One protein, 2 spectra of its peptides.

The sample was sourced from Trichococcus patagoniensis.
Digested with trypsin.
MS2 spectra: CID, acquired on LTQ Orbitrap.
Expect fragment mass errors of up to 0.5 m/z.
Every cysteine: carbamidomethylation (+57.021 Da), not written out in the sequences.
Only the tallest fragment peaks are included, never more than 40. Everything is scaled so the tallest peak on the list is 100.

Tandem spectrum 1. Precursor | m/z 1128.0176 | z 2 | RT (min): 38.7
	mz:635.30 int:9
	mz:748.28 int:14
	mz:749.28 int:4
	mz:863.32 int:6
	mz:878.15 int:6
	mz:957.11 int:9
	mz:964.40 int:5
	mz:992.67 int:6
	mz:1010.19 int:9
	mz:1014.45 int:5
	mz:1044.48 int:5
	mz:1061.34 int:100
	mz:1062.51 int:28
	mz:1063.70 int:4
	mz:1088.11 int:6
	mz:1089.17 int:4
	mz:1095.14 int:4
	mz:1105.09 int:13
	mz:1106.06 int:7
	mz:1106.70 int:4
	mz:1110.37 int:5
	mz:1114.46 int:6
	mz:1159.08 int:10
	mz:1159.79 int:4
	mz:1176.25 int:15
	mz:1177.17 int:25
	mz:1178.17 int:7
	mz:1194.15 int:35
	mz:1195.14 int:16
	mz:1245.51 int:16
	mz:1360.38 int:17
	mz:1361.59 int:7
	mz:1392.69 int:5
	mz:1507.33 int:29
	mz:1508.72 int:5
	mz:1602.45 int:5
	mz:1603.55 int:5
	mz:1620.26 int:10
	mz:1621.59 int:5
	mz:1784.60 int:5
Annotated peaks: 635.30 (y5); 863.32 (y7 +DL); 964.40 (y8 +T); 1061.34 (y9 +P); 1245.51 (y11 +LA); 1360.38 (y12 +D); 1784.60 (y16); 957.11 (y17²⁺ +Q); 1014.45 (y18²⁺ +D); 1010.19 (b9); 1194.15 (b11 +LA); 1392.69 (b13 +PT); 1044.48 (y9-NH3); 1114.46 (y10-H2O); 878.15 (b8-NH3); 1176.25 (b11-H2O); 1177.17 (b11-NH3); 1602.45 (b15-H2O); 1603.55 (b15-NH3); 748.28 (y6 or b7); 1507.33 (y13 or b14); 1062.51 (y9 M+1); 1178.17 (b11-NH3 M+1); 1195.14 (b11 M+1)
Proposed peptides:
  LNDQGGYFDLAPTDLGENCR (99%)

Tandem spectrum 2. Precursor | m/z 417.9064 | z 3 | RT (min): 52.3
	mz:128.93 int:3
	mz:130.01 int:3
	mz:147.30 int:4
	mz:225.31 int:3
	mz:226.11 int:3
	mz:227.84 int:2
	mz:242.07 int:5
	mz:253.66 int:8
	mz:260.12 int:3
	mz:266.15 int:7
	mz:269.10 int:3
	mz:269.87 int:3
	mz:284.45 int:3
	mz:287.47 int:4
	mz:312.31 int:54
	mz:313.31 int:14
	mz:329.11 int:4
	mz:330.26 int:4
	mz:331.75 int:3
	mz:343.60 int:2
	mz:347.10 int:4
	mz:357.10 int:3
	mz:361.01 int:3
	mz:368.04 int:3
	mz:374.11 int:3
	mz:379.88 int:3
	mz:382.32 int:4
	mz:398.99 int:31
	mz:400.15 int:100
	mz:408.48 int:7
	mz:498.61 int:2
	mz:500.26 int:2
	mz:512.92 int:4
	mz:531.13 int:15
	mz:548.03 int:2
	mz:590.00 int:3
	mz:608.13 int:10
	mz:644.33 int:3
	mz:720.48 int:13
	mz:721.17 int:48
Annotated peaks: 260.12 (y2 +IK); 531.13 (y5 +LGT); 266.15 (y5²⁺); 644.33 (y6 +I); 608.13 (b5); 721.17 (b6 +I); 242.07 (y2-H2O); 400.15 (y4-H2O); 374.11 (b3-H2O)
Proposed peptides:
  LMFTDILGTIK (99%)

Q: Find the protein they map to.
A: Glutamine synthetase (C8U37_111101, A0A2T5IJL2).

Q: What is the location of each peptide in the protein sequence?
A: LMFTDILGTIK (23-33), LNDQGGYFDLAPTDLGENCR (150-169).

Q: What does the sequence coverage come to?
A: The sequence coverage is 31 of 444 residues, equal to 7%.